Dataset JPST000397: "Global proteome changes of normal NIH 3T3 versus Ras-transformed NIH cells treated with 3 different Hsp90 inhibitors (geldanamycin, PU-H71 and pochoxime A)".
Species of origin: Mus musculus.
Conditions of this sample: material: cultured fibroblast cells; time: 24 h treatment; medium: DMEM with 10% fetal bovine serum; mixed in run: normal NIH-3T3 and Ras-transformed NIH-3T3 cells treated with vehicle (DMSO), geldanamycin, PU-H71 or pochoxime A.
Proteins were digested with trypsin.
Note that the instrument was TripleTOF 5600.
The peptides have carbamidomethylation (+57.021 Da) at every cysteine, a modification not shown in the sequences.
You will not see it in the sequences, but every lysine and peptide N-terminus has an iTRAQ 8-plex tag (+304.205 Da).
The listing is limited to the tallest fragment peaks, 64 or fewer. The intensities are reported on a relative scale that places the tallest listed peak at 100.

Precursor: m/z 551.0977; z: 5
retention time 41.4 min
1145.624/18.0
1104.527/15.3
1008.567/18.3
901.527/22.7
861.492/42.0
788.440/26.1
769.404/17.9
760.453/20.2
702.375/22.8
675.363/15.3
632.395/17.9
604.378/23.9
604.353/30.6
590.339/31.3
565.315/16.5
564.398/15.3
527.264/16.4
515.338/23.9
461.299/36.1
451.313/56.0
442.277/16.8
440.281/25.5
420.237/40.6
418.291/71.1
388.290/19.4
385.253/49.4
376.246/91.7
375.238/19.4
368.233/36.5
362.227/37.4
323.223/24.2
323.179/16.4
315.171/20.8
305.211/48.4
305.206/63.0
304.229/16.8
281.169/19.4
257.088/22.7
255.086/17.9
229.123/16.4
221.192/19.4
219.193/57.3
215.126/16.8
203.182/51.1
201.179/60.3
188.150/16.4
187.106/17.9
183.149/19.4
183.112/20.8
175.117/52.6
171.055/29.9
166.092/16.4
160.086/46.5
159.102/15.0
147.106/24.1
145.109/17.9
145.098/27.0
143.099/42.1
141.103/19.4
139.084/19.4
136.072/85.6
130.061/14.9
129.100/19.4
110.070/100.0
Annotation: 175.12 y1 +R, 385.25 y3 +PL, 861.49 y7, 1008.57 y8 +F, 1145.62 y9 +H, 376.25 b1 +A, 604.35 b3 +LD, 368.23 y3-NH3, 110.07 immonium H, 136.07 immonium Y, 305.21 tag ion
Match: ALDEYYDKHFTEFVPLR
Confidence in the match: 90%
Mods: only the fixed ones; Monoisotopic mass: 2750.4529 Da; Protein: V-type proton ATPase catalytic subunit A (Atp6v1a, P50516); Species: Mus musculus; Precursor neutral mass: 2750.452 Da